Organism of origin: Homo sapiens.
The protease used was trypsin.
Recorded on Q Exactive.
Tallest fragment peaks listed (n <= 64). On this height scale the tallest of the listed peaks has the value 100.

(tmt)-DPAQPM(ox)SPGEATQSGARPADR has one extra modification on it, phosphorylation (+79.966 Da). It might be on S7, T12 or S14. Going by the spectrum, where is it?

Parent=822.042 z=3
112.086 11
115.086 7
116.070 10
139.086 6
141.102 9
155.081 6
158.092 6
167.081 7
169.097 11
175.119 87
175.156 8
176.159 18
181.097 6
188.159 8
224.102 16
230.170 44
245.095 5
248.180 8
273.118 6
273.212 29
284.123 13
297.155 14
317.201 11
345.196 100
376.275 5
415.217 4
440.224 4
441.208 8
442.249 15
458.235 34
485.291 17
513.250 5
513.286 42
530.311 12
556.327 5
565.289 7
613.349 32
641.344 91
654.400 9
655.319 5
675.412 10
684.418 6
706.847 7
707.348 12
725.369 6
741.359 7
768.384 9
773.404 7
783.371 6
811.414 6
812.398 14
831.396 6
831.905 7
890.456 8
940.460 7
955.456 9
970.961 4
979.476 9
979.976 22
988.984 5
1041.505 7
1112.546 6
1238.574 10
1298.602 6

Answer: S7 ((tmt)-DPAQPM(ox)S(ph)PGEATQSGARPADR). y11++ at 565.289 and y14++ at 706.847 can be explained by S7 but not by T12. S7 fits y8++ at 415.217, y11++ at 565.289 and y14++ at 706.847; the alternative, S14, fails to.

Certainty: firm
Explained peaks:
- imm R-NH3, 112.086
- int. PA-CO, 141.102
- int. PG, 155.081
- y1-NH3, 158.092
- int. PA, 169.097
- y1, 175.119
- y3++, 181.097
- cleaved tag, 230.170
- int. PM(ox), 245.095
- y2-NH3, 273.118
- int. PGE, 284.123
- int. PAQ, 297.155
- a1, 317.201
- b1, 345.196
- y8++, 415.217
- y4-H2O, 440.224
- y4-NH3, 441.208
- b2, 442.249
- y4, 458.235
- a3, 485.291
- b3, 513.286
- y11++, 565.289
- a4, 613.349
- b4, 641.344
- y14++, 706.847
- y14++ 13C, 707.348
- y7-NH3, 725.369
- y15-H3PO4++, 741.359
- y8-H2O, 811.414
- y8-NH3, 812.398
- y9-NH3, 940.460
- y10-NH3, 1041.505
- y11-NH3, 1112.546
- y13-NH3, 1298.602